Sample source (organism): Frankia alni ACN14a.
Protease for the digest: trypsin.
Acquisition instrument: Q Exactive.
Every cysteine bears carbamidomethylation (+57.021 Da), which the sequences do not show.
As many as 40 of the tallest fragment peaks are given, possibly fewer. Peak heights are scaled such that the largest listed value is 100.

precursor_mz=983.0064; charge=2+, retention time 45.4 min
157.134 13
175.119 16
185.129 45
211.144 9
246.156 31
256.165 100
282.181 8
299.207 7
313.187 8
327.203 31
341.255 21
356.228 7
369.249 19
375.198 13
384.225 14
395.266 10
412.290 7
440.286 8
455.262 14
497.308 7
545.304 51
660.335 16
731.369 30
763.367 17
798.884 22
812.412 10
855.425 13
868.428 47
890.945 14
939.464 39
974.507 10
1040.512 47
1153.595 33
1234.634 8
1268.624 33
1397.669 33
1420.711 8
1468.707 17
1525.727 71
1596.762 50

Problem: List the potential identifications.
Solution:
1. LAALAGAEDLTAHADAVEAR 99%

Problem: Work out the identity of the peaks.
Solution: a2 (157.134) | y1 (175.119) | b2 (185.129) | y2 (246.156) | b3 (256.165) | internal-ALAG (313.187) | internal-AALA (327.203) | a4 (341.255) | b4 (369.249) | y3 (375.198) | a5 (412.290) | b5 (440.286) | b6 (497.308) | y5 (545.304) | y6 (660.335) | y7 (731.369) | y15 2+ (763.367) | y16 2+ (798.884) | b9 (812.412) | y17 2+ (855.425) | y8 (868.428) | y18 2+ (890.945) | y9 (939.464) | y10 (1040.512) | y11 (1153.595) | b13 (1234.634) | y12 (1268.624) | y13 (1397.669) | b15 (1420.711) | y14 (1468.707) | y15 (1525.727) | y16 (1596.762)

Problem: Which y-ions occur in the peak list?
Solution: y1, y2, y3, y5, y6, y7, y8, y9, y10, y11, y12, y13, y14, y15, y16, y17 and y18.

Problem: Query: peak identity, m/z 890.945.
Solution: The peak at m/z 890.945 belongs to y18 2+, i.e. the last 18 residues (ALAGAEDLTAHADAVEAR), charge 2+.

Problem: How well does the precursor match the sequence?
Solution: The m/z should be 983.0054 in theory, so the error is +1.0 ppm.

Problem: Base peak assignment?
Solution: For m/z 256.165, the assignment is b3: the first 3 residues (LAA), charge 1+.